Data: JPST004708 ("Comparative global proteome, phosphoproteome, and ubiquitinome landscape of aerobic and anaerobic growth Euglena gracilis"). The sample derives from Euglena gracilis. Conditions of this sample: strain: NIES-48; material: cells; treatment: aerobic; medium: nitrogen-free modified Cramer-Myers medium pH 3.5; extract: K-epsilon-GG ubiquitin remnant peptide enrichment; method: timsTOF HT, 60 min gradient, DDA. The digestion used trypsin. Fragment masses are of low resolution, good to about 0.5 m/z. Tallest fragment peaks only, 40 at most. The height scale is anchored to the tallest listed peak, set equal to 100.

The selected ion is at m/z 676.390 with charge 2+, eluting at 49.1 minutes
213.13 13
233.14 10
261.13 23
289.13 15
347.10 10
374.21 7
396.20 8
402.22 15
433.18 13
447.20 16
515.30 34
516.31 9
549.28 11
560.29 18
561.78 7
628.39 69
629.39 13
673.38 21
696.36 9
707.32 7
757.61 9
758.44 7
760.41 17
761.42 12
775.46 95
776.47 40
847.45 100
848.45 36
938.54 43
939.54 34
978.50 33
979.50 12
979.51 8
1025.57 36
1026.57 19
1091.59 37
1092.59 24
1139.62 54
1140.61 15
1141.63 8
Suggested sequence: VLNSYFILLNR, 99%
Theoretical neutral mass: 1350.7660 Da
Share of listed intensity explained: 54%
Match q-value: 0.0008
Source protein: DNA-directed RNA polymerase subunit beta' (rpoC1, P23580)
Measured neutral mass: 1350.765 Da
Fragment matches:
* 289.13 = y2
* 402.22 = y3
* 515.30 = y4
* 628.39 = y5
* 775.46 = y6
* 938.54 = y7
* 1025.57 = y8
* 1139.62 = y9
* 213.13 = b2
* 396.20 = b4-H2O
* 560.29 = b5-NH3
* 707.32 = b6-NH3
* 549.28 = a5
* 696.36 = a6
* 516.31 = y4 13C
* 629.39 = y5 13C
* 776.47 = y6 13C
* 1026.57 = y8 13C
* 1140.61 = y9 13C